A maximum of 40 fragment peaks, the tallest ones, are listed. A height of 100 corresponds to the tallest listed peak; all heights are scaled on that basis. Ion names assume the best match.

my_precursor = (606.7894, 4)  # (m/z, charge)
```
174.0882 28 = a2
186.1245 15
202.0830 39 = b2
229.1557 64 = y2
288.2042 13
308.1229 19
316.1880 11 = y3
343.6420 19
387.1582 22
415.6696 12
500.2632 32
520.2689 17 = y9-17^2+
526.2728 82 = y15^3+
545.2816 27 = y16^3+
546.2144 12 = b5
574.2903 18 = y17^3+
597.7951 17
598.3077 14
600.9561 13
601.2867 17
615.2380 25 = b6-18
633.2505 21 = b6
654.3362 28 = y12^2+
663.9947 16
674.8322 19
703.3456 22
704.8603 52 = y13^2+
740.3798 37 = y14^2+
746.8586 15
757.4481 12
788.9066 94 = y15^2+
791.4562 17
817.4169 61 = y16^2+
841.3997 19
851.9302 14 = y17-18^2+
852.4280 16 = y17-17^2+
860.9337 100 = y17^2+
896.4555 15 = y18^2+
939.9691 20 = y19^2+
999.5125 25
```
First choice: NSSEQSASGPATGGHHQPLHQSPL 99%
Elemental formula: C100H154N34O37; Calculated mass: 2423.1214 Da; Error: +2.9 ppm; Measured neutral mass: 2423.128 Da; Termini: one end was not made by the enzyme

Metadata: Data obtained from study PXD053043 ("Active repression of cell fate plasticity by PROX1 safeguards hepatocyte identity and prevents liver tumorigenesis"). Sample organism: Mus musculus. The study asks whether lineage-specific repressors such as PROX1 actively suppress alternative cell fates to safeguard hepatocyte identity and prevent liver cancer. For the proteomics part, PROX1 was immunoprecipitated from nuclear lysates of mouse liver and hippocampus, with control IgG pull-downs, to identify PROX1 interaction partners. Experimental condition: strain: C57BL/6N; extract: nuclear lysate immunoprecipitation. The protease here was trypsin. Tandem mass spectra were obtained on Orbitrap Exploris 480 by means of HCD fragmentation.